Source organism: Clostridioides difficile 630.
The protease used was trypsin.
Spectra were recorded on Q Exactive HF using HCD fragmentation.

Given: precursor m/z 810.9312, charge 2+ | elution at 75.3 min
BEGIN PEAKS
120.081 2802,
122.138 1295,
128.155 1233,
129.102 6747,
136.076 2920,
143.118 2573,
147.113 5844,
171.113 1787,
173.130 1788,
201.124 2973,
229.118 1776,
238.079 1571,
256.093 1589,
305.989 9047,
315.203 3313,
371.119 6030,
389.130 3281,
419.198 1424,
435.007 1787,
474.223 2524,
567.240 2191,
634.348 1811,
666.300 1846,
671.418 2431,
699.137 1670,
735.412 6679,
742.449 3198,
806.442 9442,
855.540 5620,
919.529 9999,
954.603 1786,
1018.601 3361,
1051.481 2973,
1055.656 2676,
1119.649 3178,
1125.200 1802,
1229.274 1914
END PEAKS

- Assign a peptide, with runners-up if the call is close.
  EGSDITVIATGIM(+15.99)VAK, probability 0.99

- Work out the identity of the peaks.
  129.10 y1-H2O; 143.12 int GI-CO; 147.11 y1; 171.11 int GI; 201.12 y2-NH3; 229.12 int DI; 256.09 b3-H2O; 371.12 b4-H2O; 389.13 b4; 419.20 int TGIM(+15.99); 735.41 y7; 742.45 y8-CH4SO; 806.44 y8; 919.53 y9; 954.60 y10-CH4SO; 1018.60 y10; 1119.65 y11